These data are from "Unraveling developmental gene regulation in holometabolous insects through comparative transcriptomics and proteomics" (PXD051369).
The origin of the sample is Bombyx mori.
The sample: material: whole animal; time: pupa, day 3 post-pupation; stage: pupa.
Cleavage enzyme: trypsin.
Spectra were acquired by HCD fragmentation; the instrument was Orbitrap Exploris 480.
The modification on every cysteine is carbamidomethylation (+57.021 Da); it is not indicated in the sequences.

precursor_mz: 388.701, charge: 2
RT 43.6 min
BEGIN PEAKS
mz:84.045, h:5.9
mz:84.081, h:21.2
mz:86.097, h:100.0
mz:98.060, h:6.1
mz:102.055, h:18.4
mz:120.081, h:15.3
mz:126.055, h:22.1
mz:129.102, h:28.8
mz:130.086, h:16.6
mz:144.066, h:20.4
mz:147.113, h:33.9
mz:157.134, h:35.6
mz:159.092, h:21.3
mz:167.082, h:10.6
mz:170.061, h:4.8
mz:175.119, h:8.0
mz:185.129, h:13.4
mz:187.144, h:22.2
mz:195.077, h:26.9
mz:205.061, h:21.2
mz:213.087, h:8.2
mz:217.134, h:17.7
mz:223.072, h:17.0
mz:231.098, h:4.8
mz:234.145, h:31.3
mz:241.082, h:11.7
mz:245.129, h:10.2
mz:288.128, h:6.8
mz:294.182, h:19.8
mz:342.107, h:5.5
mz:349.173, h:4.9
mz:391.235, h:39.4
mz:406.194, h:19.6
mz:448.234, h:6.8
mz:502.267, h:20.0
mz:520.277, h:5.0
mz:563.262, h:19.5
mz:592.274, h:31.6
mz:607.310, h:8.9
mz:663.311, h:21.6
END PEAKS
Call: LAWGDSK (confident, 99%)
Elemental formula: C35H53N9O11 | Matched intensity: 51% | Backbone bonds with an ion: 6 of 6 | Observed mass: 775.387 Da
Matched peaks:
84.081,immonium K-NH3
86.097,immonium L/I
129.102,y1-H2O+
130.086,y1-NH3+
147.113,y1+
157.134,a2+
159.092,immonium W
185.129,b2+
234.145,y2+
288.128,y5-NH3++
349.173,y3+
406.194,y4+
592.274,y5+
663.311,y6+